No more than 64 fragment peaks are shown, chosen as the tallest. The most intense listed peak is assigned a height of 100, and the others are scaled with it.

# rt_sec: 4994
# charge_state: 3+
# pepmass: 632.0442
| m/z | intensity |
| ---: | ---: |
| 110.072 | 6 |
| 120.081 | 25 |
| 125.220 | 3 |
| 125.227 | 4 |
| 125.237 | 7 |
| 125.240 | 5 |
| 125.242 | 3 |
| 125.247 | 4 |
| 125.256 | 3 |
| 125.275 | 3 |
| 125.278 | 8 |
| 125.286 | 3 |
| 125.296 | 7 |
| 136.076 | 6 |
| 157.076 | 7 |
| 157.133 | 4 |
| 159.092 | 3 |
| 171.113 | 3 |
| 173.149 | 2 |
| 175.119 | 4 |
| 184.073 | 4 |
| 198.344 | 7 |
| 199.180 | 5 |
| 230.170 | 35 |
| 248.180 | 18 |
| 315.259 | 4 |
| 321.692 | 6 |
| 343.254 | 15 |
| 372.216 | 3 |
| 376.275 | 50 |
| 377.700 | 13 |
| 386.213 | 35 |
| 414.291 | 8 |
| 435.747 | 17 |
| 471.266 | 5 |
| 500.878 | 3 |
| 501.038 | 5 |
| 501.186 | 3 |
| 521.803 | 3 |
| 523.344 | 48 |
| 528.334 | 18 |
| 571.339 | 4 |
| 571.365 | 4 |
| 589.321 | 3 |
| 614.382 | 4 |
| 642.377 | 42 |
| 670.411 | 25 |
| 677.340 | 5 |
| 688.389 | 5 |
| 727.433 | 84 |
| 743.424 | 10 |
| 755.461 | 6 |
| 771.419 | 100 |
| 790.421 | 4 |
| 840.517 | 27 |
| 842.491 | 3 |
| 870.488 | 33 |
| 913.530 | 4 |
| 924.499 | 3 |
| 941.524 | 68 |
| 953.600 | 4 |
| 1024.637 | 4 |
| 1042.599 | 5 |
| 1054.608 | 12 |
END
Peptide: [TMT6plex]-IANNEVAIIGFFK[TMT6plex] (prob. 99%)
Mods: a TMT 6/10/11-plex tag on the N-terminus and a TMT 6/10/11-plex tag on K13
Precursor error: -1.2 ppm
Share of listed intensity explained: 72%
Bonds covered: 12 of 12
Cleavage: one end was not made by the enzyme
Peak annotations: 771.419: b(5) | 727.433: y(4) | 941.524: b(7) | 376.275: y(1) | 523.344: y(2) | 642.377: b(4) | 230.170: whole tag | 870.488: b(6) | 840.517: y(5) | 120.081: immonium F | 670.411: y(3) | 528.334: b(3) | 343.254: b(1) | 1054.608: b(8) | 743.424: a(5) | 414.291: b(2) | 315.259: a(1) | 614.382: a(4) | 1024.637: y(7) | 913.530: a(7) | 953.600: y(6) | 171.113: int(VA) | 842.491: a(6) | 924.499: b(7)-NH3

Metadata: Sample species: Gadus morhua. The sample: material: liver. The proteins had been digested by trypsin. Instrument: Q Exactive, HCD.